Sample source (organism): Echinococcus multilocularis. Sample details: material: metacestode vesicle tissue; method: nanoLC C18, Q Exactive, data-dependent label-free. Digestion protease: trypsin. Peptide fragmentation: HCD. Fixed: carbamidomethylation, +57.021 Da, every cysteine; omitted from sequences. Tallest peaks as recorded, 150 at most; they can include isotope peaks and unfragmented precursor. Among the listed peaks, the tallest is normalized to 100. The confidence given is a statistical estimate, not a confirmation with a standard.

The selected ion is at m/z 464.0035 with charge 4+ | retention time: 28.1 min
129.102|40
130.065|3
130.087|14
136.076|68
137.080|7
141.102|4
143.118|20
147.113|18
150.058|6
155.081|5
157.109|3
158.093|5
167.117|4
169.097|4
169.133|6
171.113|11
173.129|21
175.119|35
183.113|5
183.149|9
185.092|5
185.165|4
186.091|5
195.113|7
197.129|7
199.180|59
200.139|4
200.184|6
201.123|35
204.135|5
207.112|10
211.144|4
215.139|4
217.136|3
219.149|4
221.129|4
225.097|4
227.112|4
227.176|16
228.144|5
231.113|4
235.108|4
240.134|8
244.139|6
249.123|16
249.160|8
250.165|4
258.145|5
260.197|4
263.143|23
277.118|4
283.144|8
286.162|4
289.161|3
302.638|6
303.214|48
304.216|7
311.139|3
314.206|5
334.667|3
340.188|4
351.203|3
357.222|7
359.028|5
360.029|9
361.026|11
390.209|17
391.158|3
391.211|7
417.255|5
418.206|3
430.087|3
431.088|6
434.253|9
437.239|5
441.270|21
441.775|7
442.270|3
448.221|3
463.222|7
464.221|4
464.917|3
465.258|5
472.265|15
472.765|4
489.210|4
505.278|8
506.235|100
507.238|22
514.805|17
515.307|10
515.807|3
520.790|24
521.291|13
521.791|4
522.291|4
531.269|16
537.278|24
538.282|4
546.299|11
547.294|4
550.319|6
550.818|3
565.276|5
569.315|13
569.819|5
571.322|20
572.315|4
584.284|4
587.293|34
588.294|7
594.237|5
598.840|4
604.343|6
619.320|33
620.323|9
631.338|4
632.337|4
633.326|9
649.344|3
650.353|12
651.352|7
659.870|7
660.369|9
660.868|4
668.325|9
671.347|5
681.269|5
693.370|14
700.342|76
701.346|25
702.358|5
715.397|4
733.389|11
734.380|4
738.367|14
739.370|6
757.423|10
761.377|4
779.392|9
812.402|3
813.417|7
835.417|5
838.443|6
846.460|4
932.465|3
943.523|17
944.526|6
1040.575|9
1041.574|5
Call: RAYDIPPPPLEVSDKR
Confidence in the match: 0.99
Elemental formula: C83H133N23O25 | Theoretical neutral mass: 1851.9843 Da | Explained intensity: 34% | Bond coverage: 12 of 15 | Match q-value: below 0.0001
What each peak is: y1 = 175.119, y2 = 303.214, y4 = 505.278, y4^3 = 169.097, y5 = 604.343, y6 = 733.389, y7 = 846.460, y8 = 943.523, y8^2 = 472.265, y9 = 1040.575, y9^2 = 520.790, y10^2 = 569.315, b2 = 228.144, b4 = 506.235, b5 = 619.320, b7 = 813.417, y1-H2O = 157.109, y1-NH3 = 158.093, y4-H2O^2 = 244.139, b4-NH3 = 489.210, int(PLE) = 340.188, int(PPLE) = 437.239, int(AYDI) = 463.222, Imm-Y = 136.076, Imm-Y iso1 = 137.080, y2 iso1 = 304.216, int(AYDI) iso1 = 464.221, y8^2 iso1 = 472.765, b4 iso1 = 507.238, y9^2 iso1 = 521.291, y9^2 iso2 = 521.791, y9^2 iso3 = 522.291, y10^2 iso1 = 569.819, b5 iso1 = 620.323, y8 iso1 = 944.526, y9 iso1 = 1041.574